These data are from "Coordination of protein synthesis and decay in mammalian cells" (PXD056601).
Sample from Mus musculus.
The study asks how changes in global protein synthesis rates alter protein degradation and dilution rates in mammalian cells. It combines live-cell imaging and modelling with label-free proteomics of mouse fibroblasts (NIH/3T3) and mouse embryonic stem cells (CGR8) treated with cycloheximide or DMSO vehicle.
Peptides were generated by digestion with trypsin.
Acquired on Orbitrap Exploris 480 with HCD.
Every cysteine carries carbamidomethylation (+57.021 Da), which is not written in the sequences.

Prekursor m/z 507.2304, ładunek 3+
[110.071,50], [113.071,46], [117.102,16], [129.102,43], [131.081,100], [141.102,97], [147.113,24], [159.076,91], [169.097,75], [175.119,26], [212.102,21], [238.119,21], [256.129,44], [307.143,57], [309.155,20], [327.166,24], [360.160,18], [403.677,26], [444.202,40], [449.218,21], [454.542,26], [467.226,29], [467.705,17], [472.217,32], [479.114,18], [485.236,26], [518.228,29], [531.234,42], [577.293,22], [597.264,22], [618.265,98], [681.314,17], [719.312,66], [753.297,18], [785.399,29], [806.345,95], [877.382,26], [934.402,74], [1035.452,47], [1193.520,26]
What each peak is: 147.113: y1 | 307.143: y2 | 444.202: y3 | 531.234: y4 | 618.265: y5 | 719.312: y6 | 360.160: y6^2+ | 806.345: y7 | 403.677: y7^2+ | 877.382: y8 | 934.402: y9 | 467.705: y9^2+ | 1035.452: y10 | 518.228: y10^2+ | 1193.520: y12 | 597.264: y12^2+ | 681.314: y14^2+ | 454.542: y14^3+ | 159.076: b2 | 256.129: b3 | 327.166: b4 | 485.236: b6 | 129.102: y1-18 | 238.119: b3-18 | 309.155: b4-18 | 467.226: b6-18 | 131.081: a2 | 141.102: int PA-28 | 169.097: int PA | 110.071: immonium H
Peptide call: GTPASATGASTSSHCK, high
Chemical formula: C59H98N20O25S; Monoisotopic mass: 1518.6733 Da; Precursor mass error: -2.6 ppm; Share of listed intensity explained: 85%; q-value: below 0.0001; Source protein: Treacle protein (Tcof1, O08784); Location: 566-581; Order taken from the database: G1-T2, S5-A6